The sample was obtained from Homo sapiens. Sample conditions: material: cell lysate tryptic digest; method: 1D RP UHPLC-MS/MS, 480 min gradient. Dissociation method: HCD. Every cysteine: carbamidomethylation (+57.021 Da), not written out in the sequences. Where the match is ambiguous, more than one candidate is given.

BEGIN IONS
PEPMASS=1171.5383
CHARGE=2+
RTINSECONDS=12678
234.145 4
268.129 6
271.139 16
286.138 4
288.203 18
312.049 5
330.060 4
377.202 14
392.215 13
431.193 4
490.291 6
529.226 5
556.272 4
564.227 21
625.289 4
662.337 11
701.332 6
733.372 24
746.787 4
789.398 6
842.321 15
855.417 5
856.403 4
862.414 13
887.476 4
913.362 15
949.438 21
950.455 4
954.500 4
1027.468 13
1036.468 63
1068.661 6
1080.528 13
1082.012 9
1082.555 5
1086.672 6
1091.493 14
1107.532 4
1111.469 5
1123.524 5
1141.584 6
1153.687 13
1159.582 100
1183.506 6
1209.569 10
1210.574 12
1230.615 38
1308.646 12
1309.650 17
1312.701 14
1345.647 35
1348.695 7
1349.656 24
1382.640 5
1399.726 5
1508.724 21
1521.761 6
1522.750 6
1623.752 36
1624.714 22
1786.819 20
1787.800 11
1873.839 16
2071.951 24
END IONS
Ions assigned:
268.129: PTS-H2O internal
271.139: b3
286.138: PTS internal
377.202: y3
490.291: y4
556.272: b6
564.227: PTSYD internal
662.337: y6
701.332: b7-H2O
733.372: y7
862.414: y8
949.438: y9
1027.468: y19-H2O++
1036.468: y19++
1091.493: y20-H2O++
1141.584: y11-H2O
1159.582: y11
1183.506: b11
1230.615: y12
1345.647: y13
1508.724: y14
1623.752: y15
1786.819: y16
1873.839: y17
2071.951: y19
Peptide matches:
- AAQPTSYDYDAPLSEAGDLTEK: high, 99%
Formula: C101H152N24O40 | Calculated monoisotopic mass: 2341.0598 Da | Precursor mass error: +1.0 ppm | Backbone bonds with an ion: 14 of 21 | Protein: Beta-galactosidase (GLB1, P16278) | Species: Homo sapiens | Observed mass: 2341.062 Da